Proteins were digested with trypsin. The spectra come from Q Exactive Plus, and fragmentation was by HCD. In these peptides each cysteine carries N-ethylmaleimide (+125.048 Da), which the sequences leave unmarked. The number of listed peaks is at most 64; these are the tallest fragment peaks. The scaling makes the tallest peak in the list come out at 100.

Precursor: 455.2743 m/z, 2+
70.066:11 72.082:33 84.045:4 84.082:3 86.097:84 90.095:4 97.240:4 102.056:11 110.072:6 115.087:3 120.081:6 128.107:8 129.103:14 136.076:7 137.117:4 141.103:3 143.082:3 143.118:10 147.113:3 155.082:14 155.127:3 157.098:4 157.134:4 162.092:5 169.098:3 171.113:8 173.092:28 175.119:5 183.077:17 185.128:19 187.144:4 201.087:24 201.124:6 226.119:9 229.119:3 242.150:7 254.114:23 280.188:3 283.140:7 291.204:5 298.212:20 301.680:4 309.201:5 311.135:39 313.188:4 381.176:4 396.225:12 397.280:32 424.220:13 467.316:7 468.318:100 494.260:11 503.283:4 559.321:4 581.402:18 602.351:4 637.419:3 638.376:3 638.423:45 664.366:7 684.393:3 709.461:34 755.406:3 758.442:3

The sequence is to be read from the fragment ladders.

With m/z 455.2743 and charge 2+, the precursor has a neutral mass of 908.534 Da.

Start at 19.018 (water plus a proton) and follow the y series from the C-terminus:
y1 185.128: +166.110 = R(+10.01)
y2 298.212: +113.084 = L/I
y3 397.280: +99.068 = V
y4 468.318: +71.038 = A
y5 581.402: +113.084 = L/I
y6 638.423: +57.021 = G
y7 709.461: +71.038 = A
Final y -> MH+: 200.08 = a gap that may be A + E (this step gives no order)

The steps fix [200.08 Da]AGLAVLR[Label:13C(6)15N(4)], where a mass stands for residues that they leave open. Leu and Ile weigh the same, so both are written L.

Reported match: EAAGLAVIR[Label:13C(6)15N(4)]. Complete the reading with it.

200.08: EA, 200.080 by calculation
Its calculated mass is 908.532 Da, and the precursor gives 908.534.

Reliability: 99%
Annotated peaks: imm(V) = 72.082, imm(E-H2O) = 84.045, imm(L/I) = 86.097, a1 = 102.056, int(AA-CO) = 115.087, int(AA) = 143.082, int(GL-CO) = 143.118, int(GL) = 171.113, a2 = 173.092, b2-H2O = 183.077, y1 = 185.128, b2 = 201.087, int(AGL) = 242.150, b3-H2O = 254.114, y5^2+ = 291.204, y2 = 298.212, b4-H2O = 311.135, int(AAGL) = 313.188, y3 = 397.280, b5-H2O = 424.220, y4 = 468.318, y5 = 581.402, y6 = 638.423, y7 = 709.461